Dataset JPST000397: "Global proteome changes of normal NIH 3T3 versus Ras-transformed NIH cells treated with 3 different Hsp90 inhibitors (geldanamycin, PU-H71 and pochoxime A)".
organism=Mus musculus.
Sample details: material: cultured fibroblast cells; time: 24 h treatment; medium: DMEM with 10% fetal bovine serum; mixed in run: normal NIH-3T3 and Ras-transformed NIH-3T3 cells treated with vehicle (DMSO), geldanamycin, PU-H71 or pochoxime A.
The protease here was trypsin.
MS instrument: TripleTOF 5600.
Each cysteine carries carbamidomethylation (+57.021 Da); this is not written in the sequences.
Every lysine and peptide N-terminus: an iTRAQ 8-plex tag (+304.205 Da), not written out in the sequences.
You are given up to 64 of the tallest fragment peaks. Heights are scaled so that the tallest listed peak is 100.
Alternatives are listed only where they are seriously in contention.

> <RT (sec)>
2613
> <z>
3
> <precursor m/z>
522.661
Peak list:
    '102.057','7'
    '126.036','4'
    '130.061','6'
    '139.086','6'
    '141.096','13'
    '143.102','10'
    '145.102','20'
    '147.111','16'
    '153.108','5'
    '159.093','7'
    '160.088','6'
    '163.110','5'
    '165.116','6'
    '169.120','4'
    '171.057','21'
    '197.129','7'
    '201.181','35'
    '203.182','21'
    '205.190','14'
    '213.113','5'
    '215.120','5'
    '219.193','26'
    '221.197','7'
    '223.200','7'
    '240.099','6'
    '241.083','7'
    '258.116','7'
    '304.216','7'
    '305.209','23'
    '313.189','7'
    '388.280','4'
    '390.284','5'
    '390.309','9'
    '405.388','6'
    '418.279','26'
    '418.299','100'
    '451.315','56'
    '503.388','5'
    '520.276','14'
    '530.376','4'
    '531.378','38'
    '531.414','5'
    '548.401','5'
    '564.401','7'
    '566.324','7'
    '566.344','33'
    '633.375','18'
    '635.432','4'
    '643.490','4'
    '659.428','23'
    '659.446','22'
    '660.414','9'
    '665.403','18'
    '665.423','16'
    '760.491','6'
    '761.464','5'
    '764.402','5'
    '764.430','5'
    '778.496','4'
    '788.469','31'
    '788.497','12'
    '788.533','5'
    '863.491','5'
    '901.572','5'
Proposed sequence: LIQEIVDK
Estimated confidence: high, 99%
Formula: C57[13C]14H124N16[15N]2O20; Calculated mass: 1564.9650 Da; Matched intensity: 40%; Species: Mus musculus; Precursor neutral mass: 1564.961 Da
Annotated peaks: a1 at 390.309 | b1 at 418.299 | y1 at 451.315 | a2 at 503.388 | b2 at 531.378 | y7-NH3 2+ at 566.324 | y2 at 566.344 | b3 at 659.446 | y3 at 665.423 | y4-H2O at 760.491 | y4-NH3 at 761.464 | y4 at 778.496 | b4 at 788.469 | b5 at 901.572